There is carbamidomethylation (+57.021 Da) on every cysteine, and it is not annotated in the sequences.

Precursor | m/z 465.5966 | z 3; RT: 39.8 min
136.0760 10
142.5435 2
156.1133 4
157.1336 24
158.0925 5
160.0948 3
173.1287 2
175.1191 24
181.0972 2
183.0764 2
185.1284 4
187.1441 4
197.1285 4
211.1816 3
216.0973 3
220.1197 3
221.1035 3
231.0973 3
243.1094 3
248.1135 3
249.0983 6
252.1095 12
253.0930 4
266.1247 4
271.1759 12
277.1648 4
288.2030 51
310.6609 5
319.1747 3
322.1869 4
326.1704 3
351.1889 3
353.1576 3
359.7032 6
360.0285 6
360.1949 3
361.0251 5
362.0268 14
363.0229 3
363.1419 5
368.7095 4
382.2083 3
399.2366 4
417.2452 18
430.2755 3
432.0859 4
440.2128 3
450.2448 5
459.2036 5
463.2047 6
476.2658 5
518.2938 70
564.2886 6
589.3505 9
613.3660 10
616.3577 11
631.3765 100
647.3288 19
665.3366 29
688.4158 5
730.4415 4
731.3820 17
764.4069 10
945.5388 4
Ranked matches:
  ALQHNTVLTELR (0.99)
Intensity explained: 68%
Bonds covered: 9 of 11
Residues the ladder does not order: A1-L2, Q3-H4
Identified fragments:
ion	m/z
y5	631.3765
y4	518.2938
y2	288.2030
b6	665.3366
y1	175.1191
a2	157.1336
b6-H2O	647.3288
y3	417.2452
y2-NH3	271.1759
HN internal	252.1095
b7	764.4069
y5-H2O	613.3660
b5	564.2886
y1-NH3	158.0925
b4	450.2448
b2	185.1284
y6	730.4415
y8	945.5388
QH internal	266.1247
y3-H2O	399.2366
TE internal	231.0973
HNT internal	353.1576
NT internal	216.0973

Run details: Derived from Mus musculus. Experimental condition: material: soleus muscle fiber sarcoplasm, laser-microdissected; extract: tryptic digest. Proteins were proteolysed with trypsin. Spectrometer: Q Exactive.